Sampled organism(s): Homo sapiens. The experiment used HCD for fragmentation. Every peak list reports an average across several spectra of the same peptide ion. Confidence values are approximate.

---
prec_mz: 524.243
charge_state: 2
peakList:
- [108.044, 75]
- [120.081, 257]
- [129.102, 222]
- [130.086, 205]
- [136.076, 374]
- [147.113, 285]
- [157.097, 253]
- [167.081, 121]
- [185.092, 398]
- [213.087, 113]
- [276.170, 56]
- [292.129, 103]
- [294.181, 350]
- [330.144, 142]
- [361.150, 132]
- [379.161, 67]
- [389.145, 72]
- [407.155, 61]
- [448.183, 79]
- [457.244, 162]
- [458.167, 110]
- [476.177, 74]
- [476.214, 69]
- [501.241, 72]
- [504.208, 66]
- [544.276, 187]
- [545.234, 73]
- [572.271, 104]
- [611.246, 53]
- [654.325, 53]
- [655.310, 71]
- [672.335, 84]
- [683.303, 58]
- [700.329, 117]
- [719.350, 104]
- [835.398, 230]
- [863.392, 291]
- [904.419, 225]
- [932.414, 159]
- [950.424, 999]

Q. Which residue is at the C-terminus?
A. K (lysine).

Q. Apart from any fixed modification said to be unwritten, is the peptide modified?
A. No.

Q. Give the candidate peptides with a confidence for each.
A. {"PDYQSYFK": "99%"}

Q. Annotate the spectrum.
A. 950.424 [y7], 185.092 [a2], 136.076 [imm. Y], 294.181 [y2], 147.113 [y1], 120.081 [imm. F], 835.398 [y6], 129.102 [y1-H2O], 130.086 [y1-NH3], 544.276 [y4], 457.244 [y3], 932.414 [y7-H2O], 361.150 [int YQS-H2O], 213.087 [b2], 292.129 [int YQ], 672.335 [y5], 655.310 [y5-NH3], 476.214 [a4], 379.161 [int YQS], 504.208 [b4], 407.155 [int DYQ], 276.170 [y2-H2O], 654.325 [y5-H2O]

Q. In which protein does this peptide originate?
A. Keratin, type I cuticular Ha6 (KRT36, O76013), residues 138 to 145.